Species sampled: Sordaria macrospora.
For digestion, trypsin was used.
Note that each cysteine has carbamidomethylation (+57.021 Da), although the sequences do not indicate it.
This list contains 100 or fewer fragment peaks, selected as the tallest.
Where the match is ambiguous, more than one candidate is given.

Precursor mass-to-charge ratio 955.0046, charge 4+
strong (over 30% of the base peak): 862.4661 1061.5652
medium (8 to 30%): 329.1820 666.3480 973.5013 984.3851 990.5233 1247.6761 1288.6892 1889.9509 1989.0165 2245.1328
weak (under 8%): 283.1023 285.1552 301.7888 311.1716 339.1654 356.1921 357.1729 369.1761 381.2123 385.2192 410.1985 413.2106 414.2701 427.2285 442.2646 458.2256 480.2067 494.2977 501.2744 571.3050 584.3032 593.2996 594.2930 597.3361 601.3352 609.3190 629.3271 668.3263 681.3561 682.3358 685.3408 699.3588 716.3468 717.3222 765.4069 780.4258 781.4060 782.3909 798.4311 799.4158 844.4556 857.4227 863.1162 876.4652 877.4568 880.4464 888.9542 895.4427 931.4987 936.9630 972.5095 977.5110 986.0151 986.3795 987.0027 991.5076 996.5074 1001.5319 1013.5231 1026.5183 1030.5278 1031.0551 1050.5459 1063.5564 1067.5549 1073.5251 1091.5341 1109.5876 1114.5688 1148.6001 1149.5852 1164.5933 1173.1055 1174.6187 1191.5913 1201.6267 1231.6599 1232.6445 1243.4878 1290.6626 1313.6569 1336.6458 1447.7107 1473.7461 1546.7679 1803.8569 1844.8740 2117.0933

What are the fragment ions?
y3+ +FSK: 381.2123
y4+ +L: 494.2977
y5+ +D: 609.3190
y6+ +G: 666.3480
y7+ +V: 765.4069
y8+ +P: 862.4661
y9+ +Q: 990.5233
y10+ +A: 1061.5652
y12+ +GL: 1231.6599
y13+ +G: 1288.6892
y15+ +GQ: 1473.7461
y35+++: 1201.6267
b3+ +ITN: 329.1820
b4+ +I: 442.2646
b5+ +E: 571.3050
b6+ +Q: 699.3588
b7+ +V: 798.4311
b9+ +NT: 1013.5231
b16++: 888.9542
b17+ +L: 1889.9509
b18+ +V: 1989.0165
b19++ +A: 1030.5278
b20+ +G: 2117.0933
b21+ +Q: 2245.1328
y8-H2O+: 844.4556
y9-H2O+: 972.5095
y9-NH3+: 973.5013
b3-H2O+: 311.1716
b6-H2O+: 681.3561
b6-NH3+: 682.3358
b7-H2O+: 780.4258
b7-NH3+: 781.4060
b8-NH3+: 895.4427
b9-NH3+: 996.5074
b10-NH3+: 1109.5876
b16-NH3++: 880.4464
b17-NH3++: 936.9630
b18-H2O++: 986.0151
b20-NH3++: 1050.5459
b21-NH3++: 1114.5688
b26-NH3++: 1313.6569
a4+: 414.2701
int(GQV): 285.1552
int(NIE-H2O): 339.1654
int(VAGQ): 356.1921
int(NIE): 357.1729
int(PVGD): 369.1761
int(QVGQ): 413.2106
int(TNIE): 458.2256
int(PVGDLF): 629.3271

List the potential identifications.
ITNIEQVNTLQDGVHNLVAGQVGQGGLAQPVGDLFSK
Chance of being right: 99%

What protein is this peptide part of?
Uncharacterized protein (SMACR_08664, A0A8S8ZGG6), residues 74 to 110.

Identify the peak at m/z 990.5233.
mz=990.5233; ion=y9+; description=the last 9 residues (QPVGDLFSK), charge 1+

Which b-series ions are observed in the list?
b3, b4, b5, b6, b7, b9, b16, b17, b18, b19, b20 and b21.

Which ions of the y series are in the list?
y3, y4, y5, y6, y7, y8, y9, y10, y12, y13, y15 and y35.